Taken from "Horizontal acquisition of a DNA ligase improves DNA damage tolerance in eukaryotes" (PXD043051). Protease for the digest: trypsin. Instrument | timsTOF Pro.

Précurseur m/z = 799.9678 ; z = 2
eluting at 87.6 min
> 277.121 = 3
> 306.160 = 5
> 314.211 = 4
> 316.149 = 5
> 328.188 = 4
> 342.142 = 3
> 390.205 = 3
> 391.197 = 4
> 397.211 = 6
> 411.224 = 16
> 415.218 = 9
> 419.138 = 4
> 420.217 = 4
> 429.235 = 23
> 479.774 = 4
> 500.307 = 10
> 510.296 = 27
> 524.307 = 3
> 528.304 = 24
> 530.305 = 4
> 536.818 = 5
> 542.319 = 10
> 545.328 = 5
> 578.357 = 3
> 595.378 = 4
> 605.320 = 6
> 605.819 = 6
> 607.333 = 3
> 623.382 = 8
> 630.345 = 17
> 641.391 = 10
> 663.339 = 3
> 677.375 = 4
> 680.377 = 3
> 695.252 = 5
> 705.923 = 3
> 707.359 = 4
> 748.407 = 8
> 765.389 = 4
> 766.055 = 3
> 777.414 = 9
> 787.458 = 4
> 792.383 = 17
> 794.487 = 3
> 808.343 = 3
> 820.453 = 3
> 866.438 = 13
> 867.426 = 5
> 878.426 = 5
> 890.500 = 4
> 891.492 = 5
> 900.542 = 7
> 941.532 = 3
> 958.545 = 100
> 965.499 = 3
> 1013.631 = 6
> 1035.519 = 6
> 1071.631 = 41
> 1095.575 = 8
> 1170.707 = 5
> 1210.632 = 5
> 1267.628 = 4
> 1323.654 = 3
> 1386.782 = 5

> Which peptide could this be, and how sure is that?
IVDTVLPIAQNLFR (0.99)

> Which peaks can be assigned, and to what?
ion	m/z
VDT internal	316.149
b3	328.188
b4-H2O	411.224
VDTV internal	415.218
b4	429.235
y8++	479.774
a5	500.307
b5-H2O	510.296
b5	528.304
b6-H2O	623.382
b6	641.391
y5	677.375
y6	748.407
y8-NH3	941.532
y8	958.545
y9	1071.631
y10	1170.707
y12	1386.782